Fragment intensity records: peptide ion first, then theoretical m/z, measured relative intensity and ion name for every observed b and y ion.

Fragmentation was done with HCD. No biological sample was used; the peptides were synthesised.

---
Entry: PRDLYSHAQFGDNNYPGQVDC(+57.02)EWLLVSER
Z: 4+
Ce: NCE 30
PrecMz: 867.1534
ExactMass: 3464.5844
mass: [175.119, 254.161, 304.162, 369.188, 391.194, 435.217, 470.735, 490.262, 534.765, 603.346, 608.299, 636.810, 645.336, 694.323, 716.430, 720.668, 732.367, 751.345, 808.366, 844.409, 869.426, 889.898, 902.509, 940.464, 966.935, 1030.964, 1068.522, 1191.583, 1282.548, 1306.610, 1405.678, 1590.758, 1687.811, 1778.788]
int: [320, 70, 123, 65, 955, 74, 92, 668, 338, 884, 167, 68, 159, 320, 526, 70, 124, 383, 999, 201, 204, 859, 448, 217, 75, 96, 237, 314, 148, 474, 243, 81, 102, 58]
ann: ["y1", "b2", "y2", "b3", "y3", "b7(2+)", "b8(2+)", "y4", "b9(2+)", "y5", "b10(2+)", "b11(2+)", "b5", "b12(2+)", "y6", "b19(3+)", "b6", "b13(2+)", "b14(2+)", "y14(2+)", "b7", "b15(2+)", "y7", "b8", "b17(2+)", "b18(2+)", "b9", "y9", "b22(2+)", "y10", "y11", "y13", "y14", "b15"]

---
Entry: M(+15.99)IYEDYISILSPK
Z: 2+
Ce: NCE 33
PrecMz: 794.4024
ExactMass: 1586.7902
mass: [147.113, 244.166, 261.127, 331.198, 424.190, 444.282, 553.233, 557.366, 644.398, 668.260, 757.482, 831.323, 920.545, 944.407, 1035.572, 1164.615, 1327.678, 1344.639, 1440.762]
int: [162, 940, 999, 847, 589, 355, 38, 170, 583, 84, 280, 48, 267, 19, 396, 452, 719, 29, 54]
ann: ["y1", "y2", "b2", "y3", "b3", "y4", "b4", "y5", "y6", "b5", "y7", "b6", "y8", "b7", "y9", "y10", "y11", "b11", "y12"]

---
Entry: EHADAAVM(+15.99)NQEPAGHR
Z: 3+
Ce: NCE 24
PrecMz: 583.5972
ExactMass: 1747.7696
mass: [267.109, 269.148, 338.146, 528.238, 537.289, 542.230, 606.751, 666.332, 694.315, 706.323, 741.841, 908.433]
int: [377, 308, 111, 208, 999, 266, 184, 325, 313, 171, 597, 129]
ann: ["b2", "y5(2+)", "b3", "y9(2+)", "y5", "b10(2+)", "b11(2+)", "y6", "b7", "y13(2+)", "y14(2+)", "y8"]

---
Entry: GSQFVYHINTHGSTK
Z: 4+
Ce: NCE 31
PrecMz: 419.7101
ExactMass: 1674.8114
mass: [145.061, 147.113, 248.160, 265.140, 315.664, 332.174, 335.193, 372.685, 386.528, 392.214, 419.551, 429.227, 468.574, 497.757, 511.260, 529.273, 579.289, 628.823, 630.321, 744.363, 857.448, 994.506]
int: [360, 464, 120, 83, 76, 185, 151, 152, 346, 528, 94, 154, 127, 999, 49, 249, 710, 264, 305, 606, 625, 52]
ann: ["b2", "y1", "y2", "y5(2+)", "y6(2+)", "y9(3+)", "y3", "y7(2+)", "y10(3+)", "y4", "y11(3+)", "y8(2+)", "y12(3+)", "y9(2+)", "y13(3+)", "y5", "y10(2+)", "y11(2+)", "y6", "y7", "y8", "y9"]

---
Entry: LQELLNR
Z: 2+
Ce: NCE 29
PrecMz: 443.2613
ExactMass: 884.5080
mass: [175.119, 242.150, 289.162, 322.690, 371.193, 386.719, 402.246, 515.330, 644.373, 772.431]
int: [198, 405, 131, 29, 107, 52, 157, 218, 999, 165]
ann: ["y1", "b2", "y2", "y5(2+)", "b3", "y6(2+)", "y3", "y4", "y5", "y6"]

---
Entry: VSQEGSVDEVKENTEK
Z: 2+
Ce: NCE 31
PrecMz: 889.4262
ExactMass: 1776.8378
mass: [147.113, 315.166, 444.209, 491.246, 588.262, 620.289, 667.825, 732.347, 748.384, 796.376, 802.358, 839.892, 847.452, 976.495, 1091.521, 1190.590, 1277.622, 1334.643, 1463.686]
int: [112, 72, 225, 129, 75, 367, 421, 271, 402, 603, 90, 999, 265, 243, 921, 352, 275, 799, 448]
ann: ["y1", "b3", "b4", "y4", "b6", "y5", "y12(2+)", "y13(2+)", "y6", "y14(2+)", "b8", "y15(2+)", "y7", "y8", "y9", "y10", "y11", "y12", "y13"]

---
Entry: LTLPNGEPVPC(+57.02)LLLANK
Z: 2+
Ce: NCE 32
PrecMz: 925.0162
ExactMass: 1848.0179
mass: [147.113, 215.139, 261.156, 328.223, 332.193, 425.276, 445.277, 464.768, 558.361, 562.828, 596.340, 671.445, 725.383, 761.408, 817.950, 822.436, 831.476, 921.504, 928.528, 1027.597, 1124.650, 1178.587, 1253.692, 1291.672, 1310.714, 1404.755, 1424.757, 1521.809, 1634.893]
int: [70, 208, 230, 9, 259, 7, 281, 69, 152, 32, 20, 65, 47, 330, 63, 6, 31, 29, 999, 49, 962, 7, 41, 6, 125, 6, 62, 155, 4]
ann: ["y1", "b2", "y2", "b3", "y3", "b4", "y4", "y8(2+)", "y5", "y10(2+)", "b6", "y6", "b7", "y14(2+)", "y15(2+)", "b8", "y7", "b9", "y8", "y9", "y10", "b11", "y11", "b12", "y12", "b13", "y13", "y14", "y15"]

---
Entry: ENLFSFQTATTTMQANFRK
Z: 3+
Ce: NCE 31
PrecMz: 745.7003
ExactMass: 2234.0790
mass: [147.113, 244.093, 303.214, 357.177, 450.282, 498.258, 504.245, 548.782, 564.325, 591.277, 599.306, 634.824, 635.362, 685.348, 749.378, 763.421, 822.912, 866.428, 894.461, 939.962, 995.509, 996.504, 1096.557, 1197.604, 1268.642, 1369.689, 1497.748]
int: [129, 999, 86, 433, 69, 23, 20, 49, 147, 19, 106, 119, 281, 323, 296, 291, 327, 670, 246, 422, 294, 256, 329, 476, 247, 254, 53]
ann: ["y1", "b2", "y2", "b3", "y3", "y8(2+)", "b4", "y9(2+)", "y4", "b5", "y10(2+)", "y11(2+)", "y5", "y12(2+)", "y13(2+)", "y6", "y14(2+)", "y15(2+)", "y7", "y16(2+)", "y8", "y17(2+)", "y9", "y10", "y11", "y12", "y13"]

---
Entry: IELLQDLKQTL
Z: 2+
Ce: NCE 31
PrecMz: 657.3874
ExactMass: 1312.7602
mass: [132.102, 233.150, 243.134, 489.303, 717.414, 845.473, 958.557, 1071.641]
int: [145, 204, 999, 150, 215, 238, 229, 120]
ann: ["y1", "y2", "b2", "y4", "y6", "y7", "y8", "y9"]

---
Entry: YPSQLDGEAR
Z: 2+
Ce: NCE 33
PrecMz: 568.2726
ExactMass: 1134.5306
mass: [175.119, 246.156, 261.123, 348.155, 375.199, 394.698, 432.220, 438.215, 476.214, 486.741, 547.247, 589.298, 660.331, 761.346, 788.390, 875.422, 890.389, 972.474]
int: [57, 246, 165, 64, 14, 18, 297, 23, 68, 999, 347, 18, 411, 3, 243, 776, 19, 182]
ann: ["y1", "y2", "b2", "b3", "y3", "y7(2+)", "y4", "y8(2+)", "b4", "y9(2+)", "y5", "b5", "y6", "b7", "y7", "y8", "b8", "y9"]

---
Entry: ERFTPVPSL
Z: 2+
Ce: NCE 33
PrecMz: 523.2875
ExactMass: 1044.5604
mass: [132.102, 219.134, 267.637, 286.151, 316.187, 365.698, 414.224, 415.255, 433.219, 534.267, 631.320, 730.388, 914.473]
int: [38, 134, 10, 24, 677, 7, 11, 3, 13, 131, 30, 999, 47]
ann: ["y1", "y2", "b4(2+)", "b2", "y3", "b6(2+)", "b7(2+)", "y4", "b3", "b4", "b5", "b6", "b8"]